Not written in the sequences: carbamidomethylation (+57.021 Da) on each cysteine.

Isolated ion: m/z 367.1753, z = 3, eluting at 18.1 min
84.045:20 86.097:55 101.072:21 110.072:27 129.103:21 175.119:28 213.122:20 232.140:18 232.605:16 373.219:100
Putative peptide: M[Oxidation]GWHAQPTR [good]
PTMs: oxidation on M1; Molecular formula: C47H70N16O13S; Monoisotopic mass: 1098.5029 Da; Precursor error: +1.1 ppm; Explained intensity: 60%; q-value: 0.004; Stretches of unproven order: M1-Q6, P7-T8
Marked peaks:
Q-NH3 immonium	84.045
Q immonium	101.072
H immonium	110.072
y1	175.119
y3	373.219

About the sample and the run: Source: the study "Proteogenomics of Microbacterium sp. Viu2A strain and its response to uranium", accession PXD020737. This sample is of Microbacterium sp. origin. Conditions of this sample: strain: Viu2A. Digestion was done with trypsin. The peptides were measured on Q Exactive HF.